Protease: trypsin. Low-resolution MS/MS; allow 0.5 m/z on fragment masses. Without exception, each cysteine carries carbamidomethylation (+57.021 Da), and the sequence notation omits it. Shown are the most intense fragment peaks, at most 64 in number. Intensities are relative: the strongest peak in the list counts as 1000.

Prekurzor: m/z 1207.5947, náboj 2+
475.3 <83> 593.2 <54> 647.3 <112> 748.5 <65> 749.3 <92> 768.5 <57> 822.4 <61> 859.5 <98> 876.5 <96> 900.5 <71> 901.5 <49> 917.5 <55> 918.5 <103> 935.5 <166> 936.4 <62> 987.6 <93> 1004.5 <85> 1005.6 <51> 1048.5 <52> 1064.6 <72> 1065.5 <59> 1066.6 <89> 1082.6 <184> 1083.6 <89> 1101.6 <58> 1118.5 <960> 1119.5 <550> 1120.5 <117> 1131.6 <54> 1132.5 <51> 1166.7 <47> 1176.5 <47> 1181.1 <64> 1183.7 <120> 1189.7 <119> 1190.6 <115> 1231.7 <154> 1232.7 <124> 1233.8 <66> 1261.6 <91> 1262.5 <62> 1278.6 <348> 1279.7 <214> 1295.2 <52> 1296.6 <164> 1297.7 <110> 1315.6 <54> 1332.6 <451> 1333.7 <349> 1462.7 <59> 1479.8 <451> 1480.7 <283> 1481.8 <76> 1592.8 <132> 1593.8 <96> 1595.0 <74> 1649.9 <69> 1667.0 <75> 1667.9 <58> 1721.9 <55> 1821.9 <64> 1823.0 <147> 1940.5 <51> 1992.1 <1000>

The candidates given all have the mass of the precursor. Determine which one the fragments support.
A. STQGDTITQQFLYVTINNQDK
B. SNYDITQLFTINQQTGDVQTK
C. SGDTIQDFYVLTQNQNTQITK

Selected: B, SNYDITQLFTINQQTGDVQTK.

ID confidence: 99%
Interpreted peaks:
m/z 475.3: y4
m/z 593.2: b5
m/z 647.3: y6
m/z 748.5: y7
m/z 822.4: b7
m/z 859.5: y8-NH3
m/z 876.5: y8
m/z 917.5: b8-H2O
m/z 918.5: b8-NH3
m/z 935.5: b8
m/z 936.4: b8 M+1
m/z 987.6: y9-NH3
m/z 1004.5: y9
m/z 1005.6: y9 M+1
m/z 1064.6: b9-H2O
m/z 1082.6: b9
m/z 1083.6: b9 M+1
m/z 1101.6: y10-NH3
m/z 1118.5: y10
m/z 1119.5: y10 M+1
m/z 1166.7: b10-NH3
m/z 1183.7: b10
m/z 1231.7: y11
m/z 1232.7: y11 M+1
m/z 1278.6: b11-H2O
m/z 1296.6: b11
m/z 1297.7: b11 M+1
m/z 1315.6: y12-NH3
m/z 1332.6: y12
m/z 1333.7: y12 M+1
m/z 1462.7: y13-NH3
m/z 1479.8: y13
m/z 1480.7: y13 M+1
m/z 1592.8: y14
m/z 1593.8: y14 M+1
m/z 1649.9: b14-NH3
m/z 1667.0: b14
m/z 1667.9: b14 M+1
m/z 1821.9: y16